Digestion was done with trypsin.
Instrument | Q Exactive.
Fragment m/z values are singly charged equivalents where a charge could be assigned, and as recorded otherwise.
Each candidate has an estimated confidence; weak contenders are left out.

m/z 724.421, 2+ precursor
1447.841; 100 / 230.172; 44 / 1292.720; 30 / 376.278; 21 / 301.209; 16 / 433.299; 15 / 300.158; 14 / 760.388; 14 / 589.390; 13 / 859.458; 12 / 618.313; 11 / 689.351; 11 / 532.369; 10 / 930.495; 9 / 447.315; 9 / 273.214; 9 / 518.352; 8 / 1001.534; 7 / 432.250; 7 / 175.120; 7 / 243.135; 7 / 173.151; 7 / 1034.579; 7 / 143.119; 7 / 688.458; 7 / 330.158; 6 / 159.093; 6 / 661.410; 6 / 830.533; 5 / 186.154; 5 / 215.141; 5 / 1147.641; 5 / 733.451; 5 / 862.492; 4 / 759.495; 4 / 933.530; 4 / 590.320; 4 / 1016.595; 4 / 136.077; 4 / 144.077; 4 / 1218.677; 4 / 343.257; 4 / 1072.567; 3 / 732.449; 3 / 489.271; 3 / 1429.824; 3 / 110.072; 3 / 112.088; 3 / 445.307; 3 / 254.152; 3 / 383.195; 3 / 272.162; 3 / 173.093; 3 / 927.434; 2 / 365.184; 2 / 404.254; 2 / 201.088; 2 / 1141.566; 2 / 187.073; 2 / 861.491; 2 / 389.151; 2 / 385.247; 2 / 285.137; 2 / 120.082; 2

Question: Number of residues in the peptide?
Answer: 11 residues long.

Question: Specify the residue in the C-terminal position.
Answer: That is lysine (K).

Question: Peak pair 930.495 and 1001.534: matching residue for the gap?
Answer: The gap comes to 71.039. The residue that fits is alanine (A), residue mass 71.037.

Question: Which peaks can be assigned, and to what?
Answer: {"376.28": "y1", "447.32": "y2", "518.35": "y3", "589.39": "y4", "688.46": "y5", "759.50": "y6", "830.53": "y7", "1016.60": "y9", "1147.64": "y10", "301.21": "b1", "432.25": "b2", "489.27": "b3", "618.31": "b4", "689.35": "b5", "760.39": "b6", "859.46": "b7", "930.50": "b8", "1001.53": "b9", "1072.57": "b10", "273.21": "a1", "404.25": "a2", "590.32": "a4", "1447.84": "prec", "389.15": "internal-MGEA", "230.17": "tag ion"}

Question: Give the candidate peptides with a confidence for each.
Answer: (tmt)-AMGEAAVAAAK(tmt) [0.99]

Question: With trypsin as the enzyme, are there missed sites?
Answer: No site was missed.

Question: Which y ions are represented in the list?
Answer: y1, y2, y3, y4, y5, y6, y7, y9 and y10.

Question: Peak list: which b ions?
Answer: b1, b2, b3, b4, b5, b6, b7, b8, b9 and b10.